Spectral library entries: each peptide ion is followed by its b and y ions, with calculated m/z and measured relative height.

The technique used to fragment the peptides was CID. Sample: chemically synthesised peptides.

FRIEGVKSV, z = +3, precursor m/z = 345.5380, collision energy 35
118.086/25 [y1]
152.592/10 [b2^2+]
167.110/1 [y3^2+]
205.118/48 [y2]
209.134/80 [b3^2+]
216.644/63 [y4^2+]
245.155/179 [y5^2+]
273.655/1000 [b4^2+]
302.166/94 [b5^2+]
304.177/451 [b2]
309.676/16 [y6^2+]
333.213/433 [y3]
351.700/19 [b6^2+]
366.219/253 [y7^2+]
415.748/43 [b7^2+]
417.261/257 [b3]
432.282/130 [y4]
444.269/368 [y8^2+]
459.264/302 [b8^2+]
489.303/908 [y5]
546.303/158 [b4]
603.325/82 [b5]
618.346/39 [y6]
702.393/38 [b6]
731.430/2 [y7]
830.488/1 [b7]

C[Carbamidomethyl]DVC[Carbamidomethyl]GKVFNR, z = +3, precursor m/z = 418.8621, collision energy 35
145.085/8 [y2^2+]
175.119/90 [y1]
218.619/43 [y3^2+]
268.153/95 [y4^2+]
276.065/207 [b2]
289.162/106 [y2]
332.200/90 [y5^2+]
360.644/372 [b6^2+]
360.711/372 [y6^2+]
375.133/183 [b3]
410.178/376 [b7^2+]
436.230/462 [y3]
440.727/849 [y7^2+]
490.261/1000 [y8^2+]
535.164/331 [b4]
535.299/331 [y4]
540.734/34 [b9^2+]
547.774/659 [y9^2+]
592.185/58 [b5]
663.394/13 [y5]
720.280/78 [b6]
720.415/78 [y6]
819.349/1 [b7]
880.446/4 [y7]

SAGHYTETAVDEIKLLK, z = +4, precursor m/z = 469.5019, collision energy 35
147.113/5 [y1]
159.076/49 [b2]
167.797/2 [y4^3+]
177.082/1 [b4^2+]
187.144/4 [y3^2+]
205.492/2 [y5^3+]
216.098/2 [b3]
251.192/5 [y4^2+]
258.614/5 [b5^2+]
260.197/3 [y2]
286.848/6 [y7^3+]
307.734/72 [y5^2+]
309.138/20 [b6^2+]
343.550/17 [y9^3+]
353.157/21 [b4]
372.255/31 [y6^2+]
373.281/75 [y3]
373.659/75 [b7^2+]
377.232/104 [y10^3+]
420.247/23 [y11^3+]
424.183/66 [b8^2+]
429.768/61 [y7^2+]
453.929/113 [y12^3+]
479.303/156 [y8^2+]
501.376/27 [y4]
501.576/27 [b14^3+]
508.284/23 [y13^3+]
509.235/6 [b10^2+]
514.821/214 [y9^2+]
516.220/32 [b5]
553.970/36 [y14^3+]
565.345/352 [y10^2+]
572.977/1000 [y15^3+]
576.965/32 [b16^3+]
596.656/150 [y16^3+]
614.460/22 [y5]
617.268/53 [b6]
629.866/72 [y11^2+]
631.270/40 [b12^2+]
680.390/23 [y12^2+]
687.812/7 [b13^2+]
743.503/16 [y6]
746.310/40 [b7]
751.860/8 [b14^2+]
761.922/36 [y13^2+]
808.402/19 [b15^2+]
830.451/5 [y14^2+]
847.358/7 [b8]
858.529/15 [y7]
918.395/8 [b9]
957.598/4 [y8]
1017.464/4 [b10]
1261.533/1 [b12]

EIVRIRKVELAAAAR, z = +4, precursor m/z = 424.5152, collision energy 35
159.100/24 [y3^2+]
175.119/57 [y1]
194.619/88 [y4^2+]
230.137/62 [y5^2+]
243.134/8 [b2]
246.156/174 [y2]
249.655/1 [b4^2+]
256.501/3 [b6^3+]
286.679/18 [y6^2+]
299.199/5 [b7^3+]
306.197/2 [b5^2+]
317.193/577 [y3]
332.222/5 [b8^3+]
351.201/3 [y7^2+]
375.236/57 [b9^3+]
384.248/27 [b6^2+]
388.230/1000 [y4]
399.919/12 [y11^3+]
436.610/23 [b11^3+]
448.295/106 [b7^2+]
451.953/16 [y12^3+]
459.267/302 [y5]
460.289/86 [b12^3+]
464.782/4 [y9^2+]
483.968/38 [b13^3+]
484.976/35 [y13^3+]
497.830/69 [b8^2+]
498.303/20 [b4]
507.647/4 [b14^3+]
522.670/11 [y14^3+]
562.351/136 [b9^2+]
572.352/46 [y6]
599.375/4 [y11^2+]
611.388/28 [b5]
618.893/170 [b10^2+]
654.411/202 [b11^2+]
677.425/1 [y12^2+]
689.930/69 [b12^2+]
701.394/1 [y7]
725.449/10 [b13^2+]
726.960/1 [y13^2+]
760.967/1 [b14^2+]
767.489/2 [b6]
800.462/1 [y8]

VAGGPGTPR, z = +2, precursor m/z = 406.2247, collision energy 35
171.113/302 [b2]
175.119/12 [y1]
228.134/61 [b3]
264.150/197 [y5^2+]
272.172/232 [y2]
285.156/258 [b4]
292.661/23 [y6^2+]
321.172/132 [y7^2+]
356.690/115 [y8^2+]
373.219/38 [y3]
382.208/15 [b5]
430.241/42 [y4]
439.230/19 [b6]
527.294/617 [y5]
540.278/75 [b7]
584.315/113 [y6]
637.330/2 [b8]
641.337/1000 [y7]
712.374/114 [y8]

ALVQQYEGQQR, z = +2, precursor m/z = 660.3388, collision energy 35
185.128/2 [b2]
284.197/155 [b3]
303.178/197 [y2]
309.154/1 [y5^2+]
390.685/27 [y6^2+]
412.255/125 [b4]
431.236/126 [y3]
454.715/23 [y7^2+]
488.258/920 [y4]
518.744/519 [y8^2+]
540.314/289 [b5]
568.278/861 [y9^2+]
617.300/729 [y5]
624.820/26 [y10^2+]
703.377/257 [b6]
780.363/1000 [y6]
832.420/379 [b7]
889.441/64 [b8]
908.422/816 [y7]
1017.500/152 [b9]
1036.481/481 [y8]
1135.549/86 [y9]
1145.559/122 [b10]

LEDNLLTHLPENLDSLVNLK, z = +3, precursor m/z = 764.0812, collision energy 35
237.158/4 [y4^2+]
243.134/59 [b2]
260.197/20 [y2]
337.216/21 [y6^2+]
358.161/51 [b3]
374.240/95 [y3]
451.271/17 [y8^2+]
468.743/68 [b8^2+]
472.204/49 [b4]
473.308/166 [y4]
508.293/25 [y9^2+]
525.285/24 [b9^2+]
585.288/122 [b5]
586.392/150 [y5]
621.340/314 [y11^2+]
638.333/122 [b11^2+]
673.424/281 [y6]
677.882/193 [y12^2+]
695.354/255 [b12^2+]
698.372/204 [b6]
746.412/1000 [y13^2+]
751.896/729 [b13^2+]
788.451/626 [y7]
796.936/152 [y14^2+]
799.420/61 [b7]
809.410/112 [b14^2+]
852.926/99 [b15^2+]
853.478/301 [y15^2+]
901.535/239 [y8]
909.468/150 [b16^2+]
910.020/150 [y16^2+]
936.479/105 [b8]
959.002/160 [b17^2+]
967.041/126 [y17^2+]
1015.578/309 [y9]
1016.023/309 [b18^2+]
1024.555/612 [y18^2+]
1049.563/244 [b9]
1072.565/155 [b19^2+]
1144.621/19 [y10]
1146.615/35 [b10]
1241.674/83 [y11]
1275.658/42 [b11]
1354.758/22 [y12]
1389.701/8 [b12]
1502.785/3 [b13]
1817.928/3 [b16]

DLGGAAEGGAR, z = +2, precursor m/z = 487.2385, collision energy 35
175.119/27 [y1]
229.118/279 [b2]
245.124/7 [y5^2+]
246.156/25 [y2]
280.643/1 [y6^2+]
286.140/73 [b3]
303.178/54 [y3]
316.162/12 [y7^2+]
343.161/105 [b4]
344.672/2 [y8^2+]
360.199/361 [y4]
373.183/209 [y9^2+]
414.198/420 [b5]
429.725/36 [y10^2+]
560.279/691 [y6]
614.278/185 [b7]
631.316/181 [y7]
671.299/39 [b8]
688.337/187 [y8]
728.321/24 [b9]
745.359/1000 [y9]
799.358/31 [b10]
858.443/1 [y10]

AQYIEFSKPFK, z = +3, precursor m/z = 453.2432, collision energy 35
147.113/9 [y1]
196.121/1 [y3^2+]
200.103/1000 [b2]
260.168/5 [y4^2+]
294.181/9 [y2]
303.684/9 [y5^2+]
363.166/191 [b3]
377.218/114 [y6^2+]
391.234/66 [y3]
476.250/17 [b4]
484.248/11 [b8^2+]
498.282/735 [y8^2+]
519.329/17 [y4]
532.774/86 [b9^2+]
605.293/41 [b5]
606.308/70 [b10^2+]
606.361/70 [y5]
643.843/325 [y10^2+]
752.361/7 [b6]
753.429/65 [y6]
839.393/4 [b7]
882.472/127 [y7]
967.488/11 [b8]
995.556/3 [y8]

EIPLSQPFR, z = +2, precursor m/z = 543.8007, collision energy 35
175.119/6 [y1]
243.134/45 [b2]
274.153/1 [y4^2+]
322.187/17 [y2]
340.187/2 [b3]
374.211/1 [y6^2+]
419.240/184 [y3]
422.737/1000 [y7^2+]
453.271/5 [b4]
479.279/2 [y8^2+]
547.299/3 [y4]
634.331/53 [y5]
668.361/17 [b6]
747.415/10 [y6]
765.414/1 [b7]
844.468/198 [y7]
912.483/3 [b8]
957.552/1 [y8]

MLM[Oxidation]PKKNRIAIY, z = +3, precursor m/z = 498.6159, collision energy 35
182.081/419 [y1]
245.132/26 [b2]
295.165/44 [y2]
309.161/7 [b5^2+]
318.197/22 [y5^2+]
366.202/16 [y3]
373.209/26 [b6^2+]
375.219/18 [y6^2+]
392.167/90 [b3]
430.230/44 [b7^2+]
439.266/73 [y7^2+]
489.220/1000 [b4]
503.314/15 [y8^2+]
508.281/24 [b8^2+]
551.840/290 [y9^2+]
564.823/53 [b9^2+]
600.341/81 [b10^2+]
617.315/297 [b5]
625.358/252 [y10^2+]
635.388/21 [y5]
656.883/832 [b11^2+]
681.900/116 [y11^2+]
745.410/16 [b6]
749.430/23 [y6]
859.453/3 [b7]
877.525/7 [y7]
1199.675/2 [b10]

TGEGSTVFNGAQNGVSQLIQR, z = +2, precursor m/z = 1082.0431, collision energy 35
303.178/27 [y2]
345.140/8 [b4]
416.262/146 [y3]
432.173/8 [b5]
529.346/151 [y4]
533.220/14 [b6]
571.817/11 [y10^2+]
607.336/4 [y11^2+]
632.289/79 [b7]
657.404/150 [y5]
692.868/9 [y13^2+]
744.436/1000 [y6]
766.402/17 [y14^2+]
779.357/52 [b8]
815.937/12 [y15^2+]
843.505/73 [y7]
893.400/100 [b9]
900.526/374 [y8]
909.977/16 [y17^2+]
950.421/29 [b10]
1003.008/47 [y19^2+]
1014.569/407 [y9]
1021.458/65 [b11]
1031.519/19 [y20^2+]
1142.628/404 [y10]
1149.517/88 [b12]
1213.665/129 [y11]
1263.560/88 [b13]
1270.686/480 [y12]
1320.582/23 [b14]
1384.729/625 [y13]
1419.650/215 [b15]
1506.682/42 [b16]
1531.798/711 [y14]
1630.866/125 [y15]
1634.740/51 [b17]
1731.914/75 [y16]
1747.825/84 [b18]
1860.909/118 [b19]
1875.967/2 [y18]
1988.967/72 [b20]

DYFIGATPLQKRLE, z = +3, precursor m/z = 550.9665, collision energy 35
209.126/1 [y3^2+]
261.145/15 [y2]
273.174/1 [y4^2+]
279.098/167 [b2]
337.203/2 [y5^2+]
393.745/8 [y6^2+]
417.246/10 [y3]
426.166/252 [b3]
442.272/146 [y7^2+]
492.795/108 [y8^2+]
528.314/125 [y9^2+]
539.250/204 [b4]
545.341/3 [y4]
556.825/1000 [y10^2+]
596.271/30 [b5]
613.367/894 [y11^2+]
667.309/21 [b6]
673.399/27 [y5]
686.901/834 [y12^2+]
695.878/12 [b12^2+]
752.420/9 [b13^2+]
768.356/23 [b7]
768.433/23 [y13^2+]
786.483/10 [y6]
865.409/1 [b8]
883.536/27 [y7]
978.493/1 [b9]
984.584/1 [y8]
1106.552/1 [b10]

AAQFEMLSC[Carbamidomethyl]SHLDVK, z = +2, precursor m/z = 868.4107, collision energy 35
246.181/13 [y2]
271.140/87 [b3]
361.208/157 [y3]
418.208/76 [b4]
473.227/144 [y8^2+]
474.292/103 [y4]
547.251/130 [b5]
595.289/82 [y10^2+]
611.351/286 [y5]
631.768/96 [b11^2+]
678.292/290 [b6]
688.310/24 [b12^2+]
698.383/253 [y6]
733.344/307 [y12^2+]
791.376/360 [b7]
795.358/374 [b14^2+]
797.374/398 [y13^2+]
832.892/388 [y14^2+]
945.446/1000 [y8]
1038.438/136 [b9]
1058.530/508 [y9]
1125.470/81 [b10]
1189.570/416 [y10]
1262.529/147 [b11]
1318.613/298 [y11]
1375.613/268 [b12]
1465.681/154 [y12]
1490.640/662 [b13]
1589.709/307 [b14]